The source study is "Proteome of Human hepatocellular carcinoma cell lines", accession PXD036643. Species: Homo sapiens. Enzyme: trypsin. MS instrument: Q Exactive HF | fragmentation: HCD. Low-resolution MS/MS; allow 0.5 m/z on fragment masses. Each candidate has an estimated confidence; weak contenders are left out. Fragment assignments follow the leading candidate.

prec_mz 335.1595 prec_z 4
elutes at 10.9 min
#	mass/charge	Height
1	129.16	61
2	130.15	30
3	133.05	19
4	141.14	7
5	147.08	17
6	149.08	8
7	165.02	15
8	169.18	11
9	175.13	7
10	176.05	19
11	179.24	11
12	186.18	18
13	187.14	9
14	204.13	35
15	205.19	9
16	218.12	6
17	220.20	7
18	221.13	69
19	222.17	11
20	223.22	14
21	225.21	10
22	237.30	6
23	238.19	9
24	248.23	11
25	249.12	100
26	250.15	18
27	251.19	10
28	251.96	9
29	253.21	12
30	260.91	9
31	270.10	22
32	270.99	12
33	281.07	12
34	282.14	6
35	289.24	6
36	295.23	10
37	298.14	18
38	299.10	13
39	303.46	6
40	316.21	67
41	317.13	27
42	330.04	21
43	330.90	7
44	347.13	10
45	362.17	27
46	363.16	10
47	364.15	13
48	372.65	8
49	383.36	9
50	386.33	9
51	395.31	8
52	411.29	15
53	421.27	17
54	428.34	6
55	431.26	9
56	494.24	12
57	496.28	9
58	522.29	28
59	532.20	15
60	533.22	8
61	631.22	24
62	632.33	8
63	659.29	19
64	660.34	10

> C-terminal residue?
Lysine, i.e. K.

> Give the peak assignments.
y1 = 147.08, y2 = 204.13, y3 = 364.15, y4 = 421.27, b6++ = 395.31, y1-H2O = 129.16, b2-NH3 = 249.12, b3-NH3 = 362.17, a2 = 238.19, b3-NH3 M+1 = 363.16

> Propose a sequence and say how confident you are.
QHIC[Carbamidomethyl]HIQGC[Carbamidomethyl]GK (prob. 0.99)

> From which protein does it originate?
Transcription factor Sp1 (SP1, P08047), residues 625 to 635.

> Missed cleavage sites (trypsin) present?
None were missed.